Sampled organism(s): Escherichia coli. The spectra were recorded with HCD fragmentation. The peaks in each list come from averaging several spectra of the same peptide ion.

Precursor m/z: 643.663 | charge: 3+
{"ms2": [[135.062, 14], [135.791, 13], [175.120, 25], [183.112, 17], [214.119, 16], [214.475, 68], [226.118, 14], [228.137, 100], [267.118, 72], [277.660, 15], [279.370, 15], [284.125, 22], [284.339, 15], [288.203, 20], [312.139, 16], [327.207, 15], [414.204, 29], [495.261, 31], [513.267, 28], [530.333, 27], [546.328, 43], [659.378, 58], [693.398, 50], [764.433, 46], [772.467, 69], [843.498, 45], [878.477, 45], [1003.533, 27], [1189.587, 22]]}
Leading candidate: [+57.0215]-APTSVPSAASC[+57.0215]ALEEILR (0.99)
Chemical formula: C81H137N23O29S | Theoretical neutral mass: 1927.9673 Da | Cleavages seen: 10 of 17 | Protein match: Probable hypoxanthine oxidase XdhD (xdhD, Q46814) | Residues: 609-626 | Order taken from the database: A1-P2, T3-S4, P6-S10, E15-I16
What each peak is: 772.467 [y6]; 659.378 [y5]; 843.498 [y7]; 495.261 [b5-H2O]; 414.204 [b4]; 513.267 [b5]; 1003.533 [y8]; 530.333 [y4]; 175.120 [y1]; 288.203 [y2]; 226.118 [b2]